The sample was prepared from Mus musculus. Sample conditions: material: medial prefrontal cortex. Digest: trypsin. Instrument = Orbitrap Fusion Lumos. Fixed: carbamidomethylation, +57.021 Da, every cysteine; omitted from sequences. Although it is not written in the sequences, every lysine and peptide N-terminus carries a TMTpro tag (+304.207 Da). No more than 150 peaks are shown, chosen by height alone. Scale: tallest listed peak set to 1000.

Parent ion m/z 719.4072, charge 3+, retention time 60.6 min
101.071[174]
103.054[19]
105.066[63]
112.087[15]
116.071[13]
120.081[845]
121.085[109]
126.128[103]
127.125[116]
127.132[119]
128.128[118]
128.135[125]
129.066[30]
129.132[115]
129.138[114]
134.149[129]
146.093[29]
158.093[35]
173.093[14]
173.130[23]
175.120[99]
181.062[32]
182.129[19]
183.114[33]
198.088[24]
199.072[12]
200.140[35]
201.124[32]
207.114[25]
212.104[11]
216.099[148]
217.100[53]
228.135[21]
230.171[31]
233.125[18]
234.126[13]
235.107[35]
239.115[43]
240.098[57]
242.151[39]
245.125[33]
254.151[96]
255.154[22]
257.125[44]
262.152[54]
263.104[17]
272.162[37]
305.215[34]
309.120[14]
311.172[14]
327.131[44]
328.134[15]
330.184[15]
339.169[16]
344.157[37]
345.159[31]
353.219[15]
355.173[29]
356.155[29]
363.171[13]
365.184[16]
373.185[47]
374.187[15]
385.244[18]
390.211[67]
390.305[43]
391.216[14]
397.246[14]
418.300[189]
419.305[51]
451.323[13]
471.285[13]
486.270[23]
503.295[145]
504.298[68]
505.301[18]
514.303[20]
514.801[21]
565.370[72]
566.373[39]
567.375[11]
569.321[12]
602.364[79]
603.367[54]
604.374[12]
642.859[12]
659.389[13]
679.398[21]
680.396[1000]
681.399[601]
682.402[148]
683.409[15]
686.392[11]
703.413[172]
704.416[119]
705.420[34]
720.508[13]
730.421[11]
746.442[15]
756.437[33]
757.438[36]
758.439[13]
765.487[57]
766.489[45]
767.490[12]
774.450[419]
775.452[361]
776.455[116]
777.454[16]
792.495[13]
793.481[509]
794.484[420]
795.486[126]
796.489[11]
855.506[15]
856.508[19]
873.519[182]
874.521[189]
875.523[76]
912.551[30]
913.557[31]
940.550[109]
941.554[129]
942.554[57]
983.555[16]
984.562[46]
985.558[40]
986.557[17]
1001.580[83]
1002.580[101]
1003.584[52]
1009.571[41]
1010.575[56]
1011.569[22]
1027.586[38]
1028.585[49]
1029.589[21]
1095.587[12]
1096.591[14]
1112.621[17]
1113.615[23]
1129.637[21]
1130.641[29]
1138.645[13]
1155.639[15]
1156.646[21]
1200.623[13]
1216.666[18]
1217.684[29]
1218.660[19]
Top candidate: LFDIFSQQVATVIQSR (99%)
Modifications: only the fixed ones; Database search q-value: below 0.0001; Source protein: Vacuolar protein sorting-associated protein 35 (Vps35, Q9EQH3); Taxon: Mus musculus; Precursor neutral mass: 2155.200 Da; Order not fixed by the main ion series: none
Identified fragments:
101.071: imm Q
112.087: imm R-NH3
120.081: imm F
121.085: imm F 13C
126.128: reporter
127.125: reporter
127.132: reporter
128.128: reporter
128.135: reporter
129.132: reporter
129.138: reporter
134.149: reporter
158.093: y1-NH3+
173.093: AT internal
173.130: TV-CO internal
175.120: y1+
183.114: TV-H2O internal
198.088: SQ-H2O internal
200.140: QV-CO internal
201.124: TV internal
207.114: FS-CO internal
216.099: SQ internal
217.100: FS-H2O internal
228.135: QV internal
235.107: FS internal
242.151: IQ internal
245.125: y2-NH3+
254.151: VAT-H2O internal
255.154: VAT-H2O internal 13C
257.125: QQ internal
262.152: y2+
263.104: FD internal
272.162: VAT internal
305.215: whole tag
344.157: SQQ internal
345.159: FSQ-H2O internal
363.171: FSQ internal
373.185: y3-NH3+
374.187: y3-NH3+ 13C
385.244: ATVI internal
390.211: y3+
390.305: a1+
391.216: y3+ 13C
418.300: b1+
419.305: b1+ 13C
486.270: y4-NH3+
503.295: y4+
504.298: y4+ 13C
505.301: y4+ 13C2
565.370: b2+
566.373: b2+ 13C
567.375: b2+ 13C2
602.364: y5+
603.367: y5+ 13C
604.374: y5+ 13C2
680.396: b3+
681.399: b3+ 13C
682.402: b3+ 13C2
683.409: b3+ 13C3
686.392: y6-NH3+
703.413: y6+
704.416: y6+ 13C
705.420: y6+ 13C2
756.437: y7-H2O+
765.487: a4+
766.489: a4+ 13C
767.490: a4+ 13C2
774.450: y7+
775.452: y7+ 13C
776.455: y7+ 13C2
777.454: y7+ 13C3
793.481: b4+
794.484: b4+ 13C
795.486: b4+ 13C2
796.489: b4+ 13C3
855.506: y8-H2O+
873.519: y8+
874.521: y8+ 13C
875.523: y8+ 13C2
912.551: a5+
913.557: a5+ 13C
940.550: b5+
941.554: b5+ 13C
942.554: b5+ 13C2
1001.580: y9+
1002.580: y9+ 13C
1003.584: y9+ 13C2
1009.571: b6-H2O+
1027.586: b6+
1028.585: b6+ 13C
1029.589: b6+ 13C2
1129.637: y10+
1130.641: y10+ 13C
1155.639: b7+
1156.646: b7+ 13C
1216.666: y11+